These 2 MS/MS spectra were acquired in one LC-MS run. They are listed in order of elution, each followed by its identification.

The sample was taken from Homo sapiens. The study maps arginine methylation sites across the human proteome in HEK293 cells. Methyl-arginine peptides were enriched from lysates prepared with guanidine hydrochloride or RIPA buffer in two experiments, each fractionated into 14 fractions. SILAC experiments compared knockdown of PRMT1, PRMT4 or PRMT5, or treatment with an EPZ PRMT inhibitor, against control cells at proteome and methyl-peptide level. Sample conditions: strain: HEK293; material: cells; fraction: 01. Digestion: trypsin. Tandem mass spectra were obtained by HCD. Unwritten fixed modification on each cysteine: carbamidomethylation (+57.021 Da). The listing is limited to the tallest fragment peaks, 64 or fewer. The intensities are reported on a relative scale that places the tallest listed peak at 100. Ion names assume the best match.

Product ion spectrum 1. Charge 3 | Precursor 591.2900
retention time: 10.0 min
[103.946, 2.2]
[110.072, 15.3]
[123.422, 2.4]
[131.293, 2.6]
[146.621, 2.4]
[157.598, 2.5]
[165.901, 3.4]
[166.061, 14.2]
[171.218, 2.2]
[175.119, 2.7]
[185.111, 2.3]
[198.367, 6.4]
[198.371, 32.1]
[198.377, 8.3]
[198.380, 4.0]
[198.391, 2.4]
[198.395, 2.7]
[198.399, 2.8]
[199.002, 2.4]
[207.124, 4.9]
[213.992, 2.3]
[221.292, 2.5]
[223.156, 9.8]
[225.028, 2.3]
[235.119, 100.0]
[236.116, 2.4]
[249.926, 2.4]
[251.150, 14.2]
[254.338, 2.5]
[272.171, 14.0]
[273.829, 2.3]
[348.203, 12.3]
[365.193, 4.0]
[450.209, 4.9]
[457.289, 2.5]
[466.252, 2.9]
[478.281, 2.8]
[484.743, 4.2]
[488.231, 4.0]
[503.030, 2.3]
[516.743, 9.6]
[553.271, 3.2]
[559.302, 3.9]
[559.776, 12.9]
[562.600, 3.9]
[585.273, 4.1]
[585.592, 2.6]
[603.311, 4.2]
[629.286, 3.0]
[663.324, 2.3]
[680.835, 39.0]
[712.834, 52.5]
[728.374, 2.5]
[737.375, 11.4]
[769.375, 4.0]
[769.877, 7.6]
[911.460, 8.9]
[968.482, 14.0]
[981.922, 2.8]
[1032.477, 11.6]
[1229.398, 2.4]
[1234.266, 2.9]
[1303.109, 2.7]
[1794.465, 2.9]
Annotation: {"175.12": "y_1 +R", "272.17": "y_2 +P", "466.25": "y_4 +GH", "603.31": "y_5 +H", "488.23": "y_8²⁺ +PQM(+15.99)", "1032.48": "y_9 +G", "516.74": "y_9²⁺", "712.83": "y_13²⁺", "769.38": "y_14²⁺ +L", "235.12": "b_2 +PH", "348.20": "b_3 +L", "585.27": "b_11²⁺", "911.46": "y_8-CH4SO", "968.48": "y_9-CH4SO", "484.74": "y_9-CH4SO²⁺", "680.84": "y_13-CH4SO²⁺", "737.38": "y_14-CH4SO²⁺", "207.12": "a_2", "223.16": "int HL-CO", "251.15": "int HL", "450.21": "int PASHG", "110.07": "imm H"}
Interpretation: PHLPASHGPQM(+15.99)HGHPR
ID confidence: almost certain
Species: Homo sapiens

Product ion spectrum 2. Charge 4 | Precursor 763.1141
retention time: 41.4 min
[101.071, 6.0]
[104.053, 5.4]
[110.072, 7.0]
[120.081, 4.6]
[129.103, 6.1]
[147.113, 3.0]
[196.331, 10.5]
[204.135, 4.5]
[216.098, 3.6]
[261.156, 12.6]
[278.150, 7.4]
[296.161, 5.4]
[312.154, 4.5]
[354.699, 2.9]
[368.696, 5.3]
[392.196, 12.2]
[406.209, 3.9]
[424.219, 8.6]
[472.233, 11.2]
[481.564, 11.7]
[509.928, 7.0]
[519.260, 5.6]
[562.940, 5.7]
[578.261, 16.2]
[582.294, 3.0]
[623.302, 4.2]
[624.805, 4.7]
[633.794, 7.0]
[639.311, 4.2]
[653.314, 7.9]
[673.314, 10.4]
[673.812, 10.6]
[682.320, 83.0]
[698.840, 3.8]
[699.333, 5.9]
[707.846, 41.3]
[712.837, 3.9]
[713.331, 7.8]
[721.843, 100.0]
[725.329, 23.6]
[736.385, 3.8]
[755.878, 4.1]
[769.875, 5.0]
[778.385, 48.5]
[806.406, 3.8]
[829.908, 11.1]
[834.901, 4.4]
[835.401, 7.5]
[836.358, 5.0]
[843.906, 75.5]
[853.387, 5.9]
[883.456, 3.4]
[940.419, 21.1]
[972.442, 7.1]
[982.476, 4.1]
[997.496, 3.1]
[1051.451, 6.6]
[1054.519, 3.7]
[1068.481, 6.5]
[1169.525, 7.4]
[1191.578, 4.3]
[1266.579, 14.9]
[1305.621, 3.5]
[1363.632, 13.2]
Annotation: {"147.11": "y_1 +K", "204.14": "y_2 +G", "261.16": "y_3 +G", "392.20": "y_4 +M", "578.26": "y_6 +GE", "725.33": "y_7 +F", "853.39": "y_8 +Q", "940.42": "y_9 +S", "1068.48": "y_10 +Q", "1169.53": "y_11 +T", "1266.58": "y_12 +P", "633.79": "y_12²⁺", "1363.63": "y_13 +P", "682.32": "y_13²⁺", "623.30": "b_5", "312.15": "b_5²⁺", "736.39": "b_6 +L", "368.70": "b_6²⁺", "883.46": "b_7 +F", "997.50": "b_8 +N", "1054.52": "b_9 +G", "1191.58": "b_10 +H", "624.81": "b_11²⁺ +G", "1305.62": "b_12 +G", "653.31": "b_12²⁺", "721.84": "b_13²⁺ +H", "481.56": "b_13³⁺", "778.39": "b_14²⁺ +I", "519.26": "b_14³⁺", "843.91": "b_15²⁺ +M", "562.94": "b_15³⁺", "129.10": "y_1-H2O", "836.36": "y_8-NH3", "1051.45": "y_10-NH3", "673.31": "y_13-H2O²⁺", "673.81": "y_13-NH3²⁺", "712.84": "b_13-H2O²⁺", "713.33": "b_13-NH3²⁺", "769.88": "b_14-NH3²⁺", "834.90": "b_15-H2O²⁺", "835.40": "b_15-NH3²⁺", "982.48": "b_18-H2O²⁺", "216.10": "int QS", "278.15": "int PPT-H2O", "296.16": "int PPT", "424.22": "int PPTQ", "639.31": "int PPTQSQ", "101.07": "imm Q", "104.05": "imm M", "110.07": "imm H", "120.08": "imm F"}
Interpretation: HRSNQLFNGHGGHIMPPTQSQFGEMGGK
ID confidence: almost certain
Species: Homo sapiens